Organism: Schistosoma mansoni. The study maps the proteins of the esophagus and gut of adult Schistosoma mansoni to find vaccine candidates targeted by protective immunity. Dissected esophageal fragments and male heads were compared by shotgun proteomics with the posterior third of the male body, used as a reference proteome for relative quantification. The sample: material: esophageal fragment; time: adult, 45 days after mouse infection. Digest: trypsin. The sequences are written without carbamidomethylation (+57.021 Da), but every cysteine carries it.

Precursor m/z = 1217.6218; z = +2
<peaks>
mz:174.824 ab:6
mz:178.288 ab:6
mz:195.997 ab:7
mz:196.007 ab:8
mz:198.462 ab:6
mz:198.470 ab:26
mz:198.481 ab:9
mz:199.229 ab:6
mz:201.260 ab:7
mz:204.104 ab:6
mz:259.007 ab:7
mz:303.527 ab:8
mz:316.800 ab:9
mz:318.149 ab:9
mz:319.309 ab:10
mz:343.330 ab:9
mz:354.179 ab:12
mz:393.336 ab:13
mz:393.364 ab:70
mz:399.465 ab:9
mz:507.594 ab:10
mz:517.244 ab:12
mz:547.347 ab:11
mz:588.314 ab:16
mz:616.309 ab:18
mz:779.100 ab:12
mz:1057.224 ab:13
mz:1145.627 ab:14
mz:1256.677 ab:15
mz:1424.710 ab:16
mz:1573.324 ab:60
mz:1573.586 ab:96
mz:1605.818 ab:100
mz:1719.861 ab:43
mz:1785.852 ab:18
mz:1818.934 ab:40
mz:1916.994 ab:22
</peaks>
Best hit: GPAGAYVVNPGSVWNGPELLSSLK with a sodium ion in place of a proton (+21.982 Da) (unlocalised)
Confidence in the match: 40%
Annotation:
354.179,b5
517.244,b6
547.347,y5
588.314,a7
616.309,b7
1605.818,y15
1719.861,y16
1818.934,y17